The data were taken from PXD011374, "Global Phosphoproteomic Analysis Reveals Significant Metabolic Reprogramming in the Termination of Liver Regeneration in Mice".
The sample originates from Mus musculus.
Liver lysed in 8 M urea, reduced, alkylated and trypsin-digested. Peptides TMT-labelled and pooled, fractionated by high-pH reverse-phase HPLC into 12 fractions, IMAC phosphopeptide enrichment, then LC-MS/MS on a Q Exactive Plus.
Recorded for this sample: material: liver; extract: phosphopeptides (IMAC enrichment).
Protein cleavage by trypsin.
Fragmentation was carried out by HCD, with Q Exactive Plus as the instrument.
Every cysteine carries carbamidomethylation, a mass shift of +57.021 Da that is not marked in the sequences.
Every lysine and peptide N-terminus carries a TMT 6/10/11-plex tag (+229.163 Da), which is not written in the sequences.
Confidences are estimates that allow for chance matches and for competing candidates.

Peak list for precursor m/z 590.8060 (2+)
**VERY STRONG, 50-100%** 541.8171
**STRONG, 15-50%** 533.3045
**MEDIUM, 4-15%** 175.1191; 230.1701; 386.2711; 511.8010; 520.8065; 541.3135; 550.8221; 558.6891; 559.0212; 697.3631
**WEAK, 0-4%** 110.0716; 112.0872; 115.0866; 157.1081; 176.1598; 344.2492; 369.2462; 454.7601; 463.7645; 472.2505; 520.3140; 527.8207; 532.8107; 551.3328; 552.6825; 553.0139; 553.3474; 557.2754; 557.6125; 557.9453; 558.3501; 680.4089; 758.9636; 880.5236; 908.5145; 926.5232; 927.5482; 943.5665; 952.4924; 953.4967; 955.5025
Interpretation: RPQS(+79.97)VER
Certainty: confident
Modifications: phosphorylation on S4; Molecular formula: C43[13C]4H83N15[15N]O17P; Error: +0.9 ppm; Matched intensity: 51%; From protein: Etoposide-induced protein 2.4 (Ei24, Q61070); Protein positions: 53-59; Measured neutral mass: 1179.597 Da; Order not shown by the fragments: P2-E6
Peak annotations:
R-NH3 immonium: 112.0872
y1-H2O: 157.1081
y1: 175.1191
cleaved tag: 230.1701
b1: 386.2711
b6-H3PO4^2: 454.7601
y4-H3PO4: 472.2505
precursor-H3PO4^2: 541.8171
b4-H3PO4: 680.4089
y6-H3PO4: 697.3631
b6-H3PO4: 908.5145